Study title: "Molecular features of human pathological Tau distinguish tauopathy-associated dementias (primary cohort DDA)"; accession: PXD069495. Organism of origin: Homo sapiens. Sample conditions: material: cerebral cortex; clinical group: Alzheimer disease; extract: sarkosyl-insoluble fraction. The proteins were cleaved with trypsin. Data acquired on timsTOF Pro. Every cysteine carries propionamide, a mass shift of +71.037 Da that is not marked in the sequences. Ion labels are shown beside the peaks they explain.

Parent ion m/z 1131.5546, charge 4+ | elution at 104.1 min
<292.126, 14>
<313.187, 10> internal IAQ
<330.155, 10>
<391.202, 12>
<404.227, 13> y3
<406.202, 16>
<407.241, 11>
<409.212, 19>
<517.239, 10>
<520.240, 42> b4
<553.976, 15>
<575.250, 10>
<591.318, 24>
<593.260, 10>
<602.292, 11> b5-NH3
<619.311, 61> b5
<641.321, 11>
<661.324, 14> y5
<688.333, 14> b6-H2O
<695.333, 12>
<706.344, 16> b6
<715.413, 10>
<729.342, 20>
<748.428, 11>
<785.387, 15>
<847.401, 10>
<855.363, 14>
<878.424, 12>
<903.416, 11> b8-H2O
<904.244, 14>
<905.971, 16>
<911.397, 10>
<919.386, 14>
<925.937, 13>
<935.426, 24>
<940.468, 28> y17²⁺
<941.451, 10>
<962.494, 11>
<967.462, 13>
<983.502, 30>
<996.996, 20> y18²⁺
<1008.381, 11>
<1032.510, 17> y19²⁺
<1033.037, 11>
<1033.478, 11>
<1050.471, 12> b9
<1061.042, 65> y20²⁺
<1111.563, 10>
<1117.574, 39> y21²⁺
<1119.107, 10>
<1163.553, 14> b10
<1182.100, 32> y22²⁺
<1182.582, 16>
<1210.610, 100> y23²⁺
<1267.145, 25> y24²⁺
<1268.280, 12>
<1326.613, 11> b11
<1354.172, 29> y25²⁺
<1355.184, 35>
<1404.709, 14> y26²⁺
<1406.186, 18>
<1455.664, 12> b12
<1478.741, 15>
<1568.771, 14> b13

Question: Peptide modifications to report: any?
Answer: No modifications to list.

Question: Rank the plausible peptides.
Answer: DLYQVSNTELYEIFTCLGELGAIAQVHAENGDIIAQEQTR, probability 0.99

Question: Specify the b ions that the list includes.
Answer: b4, b5, b6, b9, b10, b11, b12 and b13.